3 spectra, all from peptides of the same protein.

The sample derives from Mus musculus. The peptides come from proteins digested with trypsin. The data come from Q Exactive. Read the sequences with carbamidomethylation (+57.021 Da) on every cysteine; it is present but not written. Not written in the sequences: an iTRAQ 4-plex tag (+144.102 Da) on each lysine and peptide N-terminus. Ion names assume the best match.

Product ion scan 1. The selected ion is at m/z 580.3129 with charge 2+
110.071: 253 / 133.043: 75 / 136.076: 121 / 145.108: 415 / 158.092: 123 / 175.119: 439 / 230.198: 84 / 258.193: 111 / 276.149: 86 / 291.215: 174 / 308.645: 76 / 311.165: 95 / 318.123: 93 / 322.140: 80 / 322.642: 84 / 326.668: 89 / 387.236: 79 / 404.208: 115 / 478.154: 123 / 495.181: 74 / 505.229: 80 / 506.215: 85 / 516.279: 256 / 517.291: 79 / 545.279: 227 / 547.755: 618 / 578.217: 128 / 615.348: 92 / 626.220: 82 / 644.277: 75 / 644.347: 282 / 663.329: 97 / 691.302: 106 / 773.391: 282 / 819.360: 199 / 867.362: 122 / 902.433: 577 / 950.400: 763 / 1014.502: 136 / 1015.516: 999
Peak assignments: tag ion = 145.108, y1-NH3+ = 158.092, y1+ = 175.119, a1+ = 230.198, b1+ = 258.193, b2+ = 387.236, b3+ = 516.279, y5+ = 545.279, b4+ = 615.348, y6+ = 644.347, y7+ = 773.391, y8+ = 902.433
Best match: LEEVGNQAR
ID confidence: almost certain

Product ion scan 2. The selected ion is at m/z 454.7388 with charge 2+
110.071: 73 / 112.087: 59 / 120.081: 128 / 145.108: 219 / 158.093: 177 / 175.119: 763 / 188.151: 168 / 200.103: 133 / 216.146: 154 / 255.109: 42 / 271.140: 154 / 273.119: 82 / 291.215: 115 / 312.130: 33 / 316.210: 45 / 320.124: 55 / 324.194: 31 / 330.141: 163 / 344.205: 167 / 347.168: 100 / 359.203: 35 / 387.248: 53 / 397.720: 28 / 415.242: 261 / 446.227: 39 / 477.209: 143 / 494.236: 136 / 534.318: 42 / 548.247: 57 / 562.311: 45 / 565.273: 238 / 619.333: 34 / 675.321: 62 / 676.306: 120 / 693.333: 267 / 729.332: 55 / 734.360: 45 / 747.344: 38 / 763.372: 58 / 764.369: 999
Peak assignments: immonium R-NH3 = 112.087, immonium F = 120.081, tag ion = 145.108, y1-NH3+ = 158.093, y1+ = 175.119, a1+ = 188.151, internal QA = 200.103, b1+ = 216.146, y2-NH3+ = 273.119, a2+ = 316.210, internal FGD = 320.124, y3-NH3+ = 330.141, b2+ = 344.205, y3+ = 347.168, a3+ = 387.248, b3+ = 415.242, precursor-NH3++ = 446.227, y4-NH3+ = 477.209, y4+ = 494.236, a4+ = 534.318, y5-NH3+ = 548.247, b4+ = 562.311, y5+ = 565.273, b5+ = 619.333, y6-H2O+ = 675.321, y6-NH3+ = 676.306, y6+ = 693.333, b6+ = 734.360
Best match: AQAFGDR
ID confidence: almost certain

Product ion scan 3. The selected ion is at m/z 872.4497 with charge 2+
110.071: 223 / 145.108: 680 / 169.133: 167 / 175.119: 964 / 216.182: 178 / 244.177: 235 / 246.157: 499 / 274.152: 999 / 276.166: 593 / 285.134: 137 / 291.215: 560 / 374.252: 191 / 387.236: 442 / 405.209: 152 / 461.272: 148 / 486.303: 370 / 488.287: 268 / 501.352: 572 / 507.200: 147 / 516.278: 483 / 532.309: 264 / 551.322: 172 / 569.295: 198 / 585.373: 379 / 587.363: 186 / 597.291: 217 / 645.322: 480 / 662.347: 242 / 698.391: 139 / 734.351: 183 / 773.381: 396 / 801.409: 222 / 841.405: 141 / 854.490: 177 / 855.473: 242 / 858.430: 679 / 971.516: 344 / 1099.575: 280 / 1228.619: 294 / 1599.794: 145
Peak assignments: tag ion = 145.108, y1+ = 175.119, a1+ = 246.157, b1+ = 274.152, y2+ = 276.166, b2+ = 387.236, y3+ = 405.209, a3+ = 488.287, b3+ = 516.278, b4+ = 645.322, b5+ = 773.381, y7+ = 801.409, y8-NH3+ = 841.405, y8+ = 858.430, y9+ = 971.516, y10+ = 1099.575, y11+ = 1228.619
Best match: ELEEQLGPVAEETR
ID confidence: almost certain

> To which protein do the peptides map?
Apolipoprotein E (Apoe, P08226).

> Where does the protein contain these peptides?
ELEEQLGPVAEETR (87-100), AQAFGDR (217-223), LEEVGNQAR (228-236).

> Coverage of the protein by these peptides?
Together they cover 30 out of 311 residues (10%).